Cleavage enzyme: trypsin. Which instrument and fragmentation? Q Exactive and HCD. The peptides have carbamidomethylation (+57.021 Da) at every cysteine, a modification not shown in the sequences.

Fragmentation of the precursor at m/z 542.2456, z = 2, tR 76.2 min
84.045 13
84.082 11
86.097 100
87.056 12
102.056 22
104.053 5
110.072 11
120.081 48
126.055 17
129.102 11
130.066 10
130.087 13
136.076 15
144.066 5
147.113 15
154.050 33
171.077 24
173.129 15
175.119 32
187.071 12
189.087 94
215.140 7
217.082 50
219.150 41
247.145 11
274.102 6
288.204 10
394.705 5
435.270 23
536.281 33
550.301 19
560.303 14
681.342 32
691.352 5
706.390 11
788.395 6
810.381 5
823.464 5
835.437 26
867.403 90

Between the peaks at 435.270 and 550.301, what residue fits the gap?
gap=115.031; residue=aspartate (D); residue mass=115.027

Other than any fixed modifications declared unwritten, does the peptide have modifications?
Negative.

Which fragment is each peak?
y1 +R 175.119
y2 +L 288.204
y3 +F 435.270
y4 +D 550.301
y5 +M 681.342
y6 +E 810.381
y7 +G 867.403
b2 +SE 217.082
b3 +G 274.102
a2 189.087
int. EG 187.071
imm E-H2O 84.045
imm L/I 86.097
imm E 102.056
imm M 104.053
imm F 120.081

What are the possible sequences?
- SEGEMDFLR | confident

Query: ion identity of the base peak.
m/z 86.097 is assigned as imm L/I, that is, the immonium ion of leucine or isoleucine.

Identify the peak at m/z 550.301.
At m/z 550.301 the ion is y4, which denotes the last 4 residues (DFLR), charge 1+.

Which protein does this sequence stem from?
Eukaryotic translation initiation factor 3 subunit L (Eif3l, Q8QZY1), residues 208 to 216.

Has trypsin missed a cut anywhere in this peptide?
None.